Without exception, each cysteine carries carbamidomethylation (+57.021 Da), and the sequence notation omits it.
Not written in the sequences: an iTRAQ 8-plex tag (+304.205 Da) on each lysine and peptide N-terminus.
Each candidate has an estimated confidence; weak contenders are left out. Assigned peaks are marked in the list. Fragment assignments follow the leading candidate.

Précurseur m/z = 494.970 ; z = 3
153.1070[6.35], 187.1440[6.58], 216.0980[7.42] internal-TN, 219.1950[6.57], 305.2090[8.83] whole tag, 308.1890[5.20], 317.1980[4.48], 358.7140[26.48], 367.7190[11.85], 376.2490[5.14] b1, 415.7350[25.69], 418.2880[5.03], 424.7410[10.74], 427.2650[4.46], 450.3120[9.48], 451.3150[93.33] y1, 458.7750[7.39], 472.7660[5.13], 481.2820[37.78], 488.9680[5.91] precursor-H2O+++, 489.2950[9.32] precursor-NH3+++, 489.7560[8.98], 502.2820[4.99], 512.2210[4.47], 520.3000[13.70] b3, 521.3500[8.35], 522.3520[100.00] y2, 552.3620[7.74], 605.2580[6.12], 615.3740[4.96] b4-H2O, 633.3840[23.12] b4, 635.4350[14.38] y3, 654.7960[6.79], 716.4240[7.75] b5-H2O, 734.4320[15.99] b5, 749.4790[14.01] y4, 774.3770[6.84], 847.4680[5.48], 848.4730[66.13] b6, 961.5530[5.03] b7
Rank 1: AGSLTNLAK (90%)
Molecular formula: C51[13C]14H115N17[15N]2O19 | Calculated monoisotopic mass: 1481.9027 Da | Matched intensity: 63% | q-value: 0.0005 | Protein: Nucleolar protein 56 (PTTT1_LOCUS44612, A0A8J9X636) | Position in protein: 1-9 | Taxon: Phaeodactylum tricornutum | Neutral mass: 1481.888 Da

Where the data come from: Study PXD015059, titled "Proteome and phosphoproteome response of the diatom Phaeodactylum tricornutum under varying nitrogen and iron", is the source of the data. The origin of the sample is Phaeodactylum tricornutum. Sample details: material: cells. Digestion enzyme: trypsin. MS used: LTQ Orbitrap Velos.